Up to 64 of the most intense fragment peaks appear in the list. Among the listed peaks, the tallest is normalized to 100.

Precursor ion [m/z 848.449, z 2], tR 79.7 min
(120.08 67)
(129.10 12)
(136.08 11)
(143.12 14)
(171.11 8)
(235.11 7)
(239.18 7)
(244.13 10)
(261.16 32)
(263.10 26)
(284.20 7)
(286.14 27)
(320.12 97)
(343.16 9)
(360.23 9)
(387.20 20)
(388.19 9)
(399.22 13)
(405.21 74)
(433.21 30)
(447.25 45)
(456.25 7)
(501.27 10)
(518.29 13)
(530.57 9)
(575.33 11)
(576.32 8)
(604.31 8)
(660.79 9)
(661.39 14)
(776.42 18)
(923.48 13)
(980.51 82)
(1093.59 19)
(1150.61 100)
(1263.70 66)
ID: FDGILGLGFDTISVNK
Reliability: near certain
Monoisotopic mass: 1694.8879 Da
Intensity explained: 85%
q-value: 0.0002
Species: Aspergillus oryzae
Stretches of unproven order: F1-D2, T11-I12, N15-K16
Peaks accounted for: 261.16 y2; 360.23 y3; 447.25 y4; 661.39 y6; 776.42 y7; 923.48 y8; 980.51 y9; 1093.59 y10; 1150.61 y11; 1263.70 y12; 263.10 b2; 320.12 b3; 433.21 b4; 129.10 y1-18; 244.13 y2-17; 235.11 a2; 405.21 a4; 143.12 internal GI-28; 171.11 internal GI; 286.14 internal DGI; 399.22 internal DGIL; 120.08 Imm-F

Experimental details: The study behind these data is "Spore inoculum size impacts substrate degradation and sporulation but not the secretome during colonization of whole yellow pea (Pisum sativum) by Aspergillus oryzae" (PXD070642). Species in the dataset: Lathyrus oleraceus and Aspergillus oryzae RIB40. Experimental condition: material: aqueous extract of colonized pea; time: 7 days; medium: whole yellow pea (solid-state fermentation). Enzyme used for proteolysis: trypsin. Measured on Orbitrap Exploris 480.